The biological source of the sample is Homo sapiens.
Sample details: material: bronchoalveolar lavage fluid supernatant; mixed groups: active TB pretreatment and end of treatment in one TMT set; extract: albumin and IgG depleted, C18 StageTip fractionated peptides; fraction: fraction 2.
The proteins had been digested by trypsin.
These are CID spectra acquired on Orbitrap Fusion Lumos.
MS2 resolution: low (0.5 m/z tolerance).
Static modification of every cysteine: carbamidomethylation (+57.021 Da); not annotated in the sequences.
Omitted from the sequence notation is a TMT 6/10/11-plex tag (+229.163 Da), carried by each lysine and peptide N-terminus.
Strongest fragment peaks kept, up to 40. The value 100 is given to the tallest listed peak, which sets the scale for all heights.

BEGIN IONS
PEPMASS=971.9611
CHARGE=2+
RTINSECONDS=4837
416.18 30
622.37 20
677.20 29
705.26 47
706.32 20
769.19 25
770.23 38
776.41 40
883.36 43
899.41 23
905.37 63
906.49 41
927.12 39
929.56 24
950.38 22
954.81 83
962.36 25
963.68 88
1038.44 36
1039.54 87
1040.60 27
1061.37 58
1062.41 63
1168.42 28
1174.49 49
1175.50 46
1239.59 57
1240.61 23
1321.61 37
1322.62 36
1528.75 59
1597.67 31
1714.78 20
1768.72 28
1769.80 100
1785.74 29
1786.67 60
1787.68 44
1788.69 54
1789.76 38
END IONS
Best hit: GECQ(deam)AEGVLFFQGDR 95%
Mods: deamidation on Q4
Theoretical neutral mass: 1941.9094 Da
Explained intensity: 34%
Bond coverage: 9 of 14
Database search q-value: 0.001
From protein: Hemopexin (HPX, P02790)
Location: 152-166
Neutral mass: 1941.908 Da
Order not shown by the fragments: G1-E2, C3-Q4, F11-D14
Fragment ions: 416.18 b2, 622.37 y5, 677.20 a4, 705.26 b4, 706.32 b4 M+1, 769.19 y6, 776.41 b5, 905.37 b6, 906.49 b6 M+1, 962.36 b7, 1038.44 y9, 1061.37 b8, 1174.49 b9, 1321.61 b10, 1322.62 b10 M+1, 1768.72 b14